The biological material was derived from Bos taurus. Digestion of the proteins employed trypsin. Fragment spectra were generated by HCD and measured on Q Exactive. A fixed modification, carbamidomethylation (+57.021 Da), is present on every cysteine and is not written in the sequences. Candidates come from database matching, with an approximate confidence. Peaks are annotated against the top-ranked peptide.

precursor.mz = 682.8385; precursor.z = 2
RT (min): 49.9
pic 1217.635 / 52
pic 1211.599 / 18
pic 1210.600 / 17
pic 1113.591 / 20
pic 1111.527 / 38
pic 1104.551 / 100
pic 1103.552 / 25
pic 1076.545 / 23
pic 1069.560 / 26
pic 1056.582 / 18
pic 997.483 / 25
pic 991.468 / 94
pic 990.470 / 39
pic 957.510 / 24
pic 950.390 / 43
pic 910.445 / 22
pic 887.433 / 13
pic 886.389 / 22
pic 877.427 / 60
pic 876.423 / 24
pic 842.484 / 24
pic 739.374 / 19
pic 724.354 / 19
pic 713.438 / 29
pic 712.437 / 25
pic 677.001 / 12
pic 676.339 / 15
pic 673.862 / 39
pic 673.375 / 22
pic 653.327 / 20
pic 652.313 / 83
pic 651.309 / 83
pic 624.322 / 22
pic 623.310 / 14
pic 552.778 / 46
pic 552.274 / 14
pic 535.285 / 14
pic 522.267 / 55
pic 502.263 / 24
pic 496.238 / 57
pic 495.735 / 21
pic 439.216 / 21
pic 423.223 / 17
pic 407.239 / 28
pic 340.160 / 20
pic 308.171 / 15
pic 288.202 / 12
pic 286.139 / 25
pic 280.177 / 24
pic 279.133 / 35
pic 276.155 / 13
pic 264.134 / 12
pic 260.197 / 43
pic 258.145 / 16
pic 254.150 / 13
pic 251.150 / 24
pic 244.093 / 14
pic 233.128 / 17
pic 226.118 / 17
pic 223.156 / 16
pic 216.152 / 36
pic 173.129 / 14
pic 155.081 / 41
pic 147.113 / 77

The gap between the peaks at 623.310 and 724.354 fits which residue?
Gap of 101.044 observed, consistent with residue mass 101.048 for threonine (T).

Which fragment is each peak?
- y(1), 147.113
- b(2), 155.081
- y(10), 1111.527
- y(9), 997.483
- y(8), 910.445
- y(6), 724.354
- y(11) iso1, 1211.599
- y(11), 1210.600
- y(3), 423.223
- y(2)-H2O, 258.145
- y(5), 623.310
- b(3), 254.150
- y(2), 276.155

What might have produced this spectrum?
{"GPVNSSVTAEFEK": "99%"}

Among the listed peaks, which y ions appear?
y1, y2, y3, y5, y6, y8, y9, y10 and y11.

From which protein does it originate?
GPALPP motifs-containing protein 1 (GPALPP1, Q3ZBM6), residues 163 to 175 (shared; other genes: 1).

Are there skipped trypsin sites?
It has none.

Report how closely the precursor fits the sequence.
The calculated m/z equals 682.8383; accordingly, the error equals +0.4 ppm.